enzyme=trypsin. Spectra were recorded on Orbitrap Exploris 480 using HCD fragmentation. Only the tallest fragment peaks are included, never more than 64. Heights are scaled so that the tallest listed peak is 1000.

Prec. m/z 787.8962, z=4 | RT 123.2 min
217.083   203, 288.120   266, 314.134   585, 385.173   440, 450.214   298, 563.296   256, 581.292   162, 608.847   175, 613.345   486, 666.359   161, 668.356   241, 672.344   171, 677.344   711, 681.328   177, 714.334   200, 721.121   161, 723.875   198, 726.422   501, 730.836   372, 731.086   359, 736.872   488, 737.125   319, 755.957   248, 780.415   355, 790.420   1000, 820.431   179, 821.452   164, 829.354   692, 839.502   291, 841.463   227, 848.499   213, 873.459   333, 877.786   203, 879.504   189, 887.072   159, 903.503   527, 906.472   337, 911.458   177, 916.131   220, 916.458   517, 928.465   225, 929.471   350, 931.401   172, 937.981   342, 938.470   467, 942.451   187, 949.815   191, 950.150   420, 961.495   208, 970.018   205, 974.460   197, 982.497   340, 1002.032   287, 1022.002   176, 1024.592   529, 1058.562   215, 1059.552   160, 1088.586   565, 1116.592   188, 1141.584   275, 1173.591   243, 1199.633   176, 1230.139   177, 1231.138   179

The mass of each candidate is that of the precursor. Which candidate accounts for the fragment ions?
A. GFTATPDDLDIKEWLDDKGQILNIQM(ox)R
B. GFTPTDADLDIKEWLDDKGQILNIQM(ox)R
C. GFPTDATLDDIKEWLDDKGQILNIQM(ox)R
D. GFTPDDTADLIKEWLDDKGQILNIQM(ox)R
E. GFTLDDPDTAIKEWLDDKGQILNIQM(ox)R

Candidate C: GFPTDATLDDIKEWLDDKGQILNIQM(ox)R. For the b and y ions, the match counts are 17 for A, 18 for B, 21 for C, 17 for D and 15 for E.

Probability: 0.99
Labelled peaks: 288.120 int(TDA), 314.134 int(PTD), 385.173 int(PTDA), 450.214 y3, 563.296 y4, 608.847 y10++, 613.345 y5-CH4SO, 666.359 y11++, 668.356 y16+++, 677.344 y5, 723.875 y12++, 736.872 y25++++, 737.125 y25++++ M+1, 780.415 y13++, 790.420 y6, 820.431 y20+++, 841.463 y14-CH4SO++, 873.459 y14++, 877.786 y22+++, 903.503 y7, 916.131 y23+++, 916.458 y23+++ M+1, 929.471 y15-NH3++, 937.981 y15++, 949.815 y24+++, 950.150 y24+++ M+1, 1002.032 y16++, 1022.002 b18-H2O++, 1024.592 y9-CH4SO, 1058.562 y17++, 1088.586 y9, 1173.591 y19++, 1230.139 y20++